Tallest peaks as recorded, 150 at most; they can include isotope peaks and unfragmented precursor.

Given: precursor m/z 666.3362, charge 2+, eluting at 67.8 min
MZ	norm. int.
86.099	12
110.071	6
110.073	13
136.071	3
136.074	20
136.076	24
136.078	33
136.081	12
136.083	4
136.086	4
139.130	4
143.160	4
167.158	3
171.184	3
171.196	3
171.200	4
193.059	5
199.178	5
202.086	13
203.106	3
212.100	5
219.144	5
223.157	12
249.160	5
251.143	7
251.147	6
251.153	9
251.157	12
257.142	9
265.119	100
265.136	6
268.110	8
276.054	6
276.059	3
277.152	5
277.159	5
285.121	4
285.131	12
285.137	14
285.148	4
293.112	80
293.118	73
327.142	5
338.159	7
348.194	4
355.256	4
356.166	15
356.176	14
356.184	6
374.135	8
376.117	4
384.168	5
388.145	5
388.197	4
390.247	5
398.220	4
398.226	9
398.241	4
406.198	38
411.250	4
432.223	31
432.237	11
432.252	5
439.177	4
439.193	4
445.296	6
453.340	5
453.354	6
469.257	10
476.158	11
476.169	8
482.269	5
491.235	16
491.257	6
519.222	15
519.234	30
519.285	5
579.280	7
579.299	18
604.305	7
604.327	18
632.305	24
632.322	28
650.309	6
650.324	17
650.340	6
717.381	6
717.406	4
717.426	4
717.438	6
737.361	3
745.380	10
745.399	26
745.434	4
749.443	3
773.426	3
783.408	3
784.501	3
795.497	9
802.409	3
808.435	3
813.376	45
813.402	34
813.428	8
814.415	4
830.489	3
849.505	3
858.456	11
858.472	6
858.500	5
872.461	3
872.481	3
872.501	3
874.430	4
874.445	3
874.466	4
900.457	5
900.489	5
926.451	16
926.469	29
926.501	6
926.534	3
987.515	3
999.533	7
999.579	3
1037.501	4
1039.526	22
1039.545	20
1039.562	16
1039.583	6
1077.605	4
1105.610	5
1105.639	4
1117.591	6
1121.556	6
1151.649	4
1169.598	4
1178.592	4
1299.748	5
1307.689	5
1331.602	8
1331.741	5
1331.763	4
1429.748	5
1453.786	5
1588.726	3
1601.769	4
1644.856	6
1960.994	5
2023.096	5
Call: YELLYAFHIY
Confidence in the match: 0.99
Modifications: none; Mass error: -1.4 ppm; Cleavages seen: 7 of 9; Taxon: Homo sapiens; Measured neutral mass: 1330.658 Da
Assigned peaks:
mz,ion
265.119,a2
293.112,b2
406.198,b3
813.402,y6
432.223,y3
519.234,int YAFH
926.469,y7
136.076,imm Y
579.299,y4
650.324,y5
1039.562,y8
86.099,imm L/I
469.257,int AFHI
110.071,imm H
900.457,b7
519.285,b4
348.194,int LYA
1037.501,b8
398.220,int FHI
872.461,a7

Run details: Origin (species): Homo sapiens. Experimental condition: strain: LCL 721.220; material: B-lymphoblast cell line; genotype: HLA-B*44:02 with tapasin; extract: MHC class I immunoaffinity purified peptides, acid eluted; fraction: 8. Digestion protocol: none (no protease). For these measurements the instrument was TripleTOF 5600.